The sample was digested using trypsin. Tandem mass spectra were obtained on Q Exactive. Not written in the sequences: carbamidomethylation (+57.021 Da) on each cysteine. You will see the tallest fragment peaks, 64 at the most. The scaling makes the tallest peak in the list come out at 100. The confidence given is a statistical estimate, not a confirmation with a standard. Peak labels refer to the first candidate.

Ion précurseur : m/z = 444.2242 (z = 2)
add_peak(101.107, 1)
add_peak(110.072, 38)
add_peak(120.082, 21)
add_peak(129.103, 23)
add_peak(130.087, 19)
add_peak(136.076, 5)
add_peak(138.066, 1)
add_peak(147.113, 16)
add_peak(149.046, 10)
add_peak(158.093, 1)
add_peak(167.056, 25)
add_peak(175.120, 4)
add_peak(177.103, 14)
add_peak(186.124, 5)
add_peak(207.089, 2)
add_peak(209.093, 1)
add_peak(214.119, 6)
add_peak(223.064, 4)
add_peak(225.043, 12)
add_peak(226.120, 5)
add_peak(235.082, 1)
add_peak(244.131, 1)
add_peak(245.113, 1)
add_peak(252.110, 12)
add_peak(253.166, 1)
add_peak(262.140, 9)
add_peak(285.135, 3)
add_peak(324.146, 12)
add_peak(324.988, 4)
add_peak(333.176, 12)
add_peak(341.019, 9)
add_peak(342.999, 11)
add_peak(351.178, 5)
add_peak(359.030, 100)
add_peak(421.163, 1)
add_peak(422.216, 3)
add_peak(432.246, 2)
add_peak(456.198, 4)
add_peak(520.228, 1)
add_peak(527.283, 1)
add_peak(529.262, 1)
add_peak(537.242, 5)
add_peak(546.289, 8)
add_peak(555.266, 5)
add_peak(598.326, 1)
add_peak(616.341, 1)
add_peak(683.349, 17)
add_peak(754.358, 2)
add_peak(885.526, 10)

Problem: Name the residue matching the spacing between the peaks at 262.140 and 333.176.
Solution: Gap 71.036: alanine (A), residue mass 71.037.

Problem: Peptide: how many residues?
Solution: It has 8 residues.

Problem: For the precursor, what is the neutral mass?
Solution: 886.434 Da, the result of (m/z minus 1.00728) times 2.

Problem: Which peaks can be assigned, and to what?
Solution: 101.11 [imm(K)] | 110.07 [imm(H)] | 120.08 [imm(F)] | 129.10 [y1-H2O] | 130.09 [y1-NH3] | 147.11 [y1] | 177.10 [a2] | 244.13 [y2-H2O] | 245.11 [y2-NH3] | 262.14 [y2] | 324.15 [b3-H2O] | 333.18 [y3] | 351.18 [int HNV] | 422.22 [int HNVA] | 432.25 [y4] | 456.20 [b4] | 529.26 [y5-NH3] | 546.29 [y5] | 555.27 [b5] | 683.35 [y6]

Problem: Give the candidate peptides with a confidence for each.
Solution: GFHNVADK (almost certain, 99%)

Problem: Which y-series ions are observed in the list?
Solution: y1, y2, y3, y4, y5 and y6.

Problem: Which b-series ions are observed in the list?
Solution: b4 and b5.

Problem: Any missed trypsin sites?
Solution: It has none.

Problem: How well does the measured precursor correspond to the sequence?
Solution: Theory gives m/z 444.2221; the error is then +4.7 ppm.